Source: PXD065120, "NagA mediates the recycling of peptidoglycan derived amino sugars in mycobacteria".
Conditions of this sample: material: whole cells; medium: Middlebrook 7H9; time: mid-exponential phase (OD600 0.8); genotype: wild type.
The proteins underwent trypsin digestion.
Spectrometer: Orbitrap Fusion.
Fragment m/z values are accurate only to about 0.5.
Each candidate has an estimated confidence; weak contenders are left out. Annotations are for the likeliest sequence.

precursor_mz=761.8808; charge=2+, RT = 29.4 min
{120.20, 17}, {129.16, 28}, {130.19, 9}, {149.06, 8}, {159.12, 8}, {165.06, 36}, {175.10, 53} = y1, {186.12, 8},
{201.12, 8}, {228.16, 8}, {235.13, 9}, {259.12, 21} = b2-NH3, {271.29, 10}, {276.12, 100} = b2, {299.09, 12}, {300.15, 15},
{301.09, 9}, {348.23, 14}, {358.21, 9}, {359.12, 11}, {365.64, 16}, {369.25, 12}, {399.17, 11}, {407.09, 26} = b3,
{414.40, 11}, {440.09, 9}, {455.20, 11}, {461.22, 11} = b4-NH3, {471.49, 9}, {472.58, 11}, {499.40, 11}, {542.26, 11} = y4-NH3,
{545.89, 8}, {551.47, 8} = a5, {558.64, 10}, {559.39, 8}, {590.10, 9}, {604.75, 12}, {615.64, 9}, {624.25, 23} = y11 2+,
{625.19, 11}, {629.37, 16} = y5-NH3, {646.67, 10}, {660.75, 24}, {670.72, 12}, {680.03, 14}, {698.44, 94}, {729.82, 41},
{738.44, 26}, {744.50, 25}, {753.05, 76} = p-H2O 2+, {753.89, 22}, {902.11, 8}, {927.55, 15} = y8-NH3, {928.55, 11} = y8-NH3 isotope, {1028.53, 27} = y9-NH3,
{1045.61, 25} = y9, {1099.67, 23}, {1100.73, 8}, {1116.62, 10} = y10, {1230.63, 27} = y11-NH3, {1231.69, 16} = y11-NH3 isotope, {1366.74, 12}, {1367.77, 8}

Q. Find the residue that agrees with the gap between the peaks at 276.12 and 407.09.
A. The spacing of 130.97 matches methionine (M), whose residue mass is 131.04.

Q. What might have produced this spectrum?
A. FQMATGQLSNNRR
Estimated confidence: almost certain

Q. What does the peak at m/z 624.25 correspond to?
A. Ion: y11 2+. m/z: 624.25. Corresponds to the last 11 residues (MATGQLSNNRR), charge 2+.

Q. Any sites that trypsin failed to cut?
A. 1, C-terminal to R12.

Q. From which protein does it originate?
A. Large ribosomal subunit protein uL29 (rpmC, A0QSD9), residues 34 to 46.

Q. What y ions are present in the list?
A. y1, y9, y10 and y11.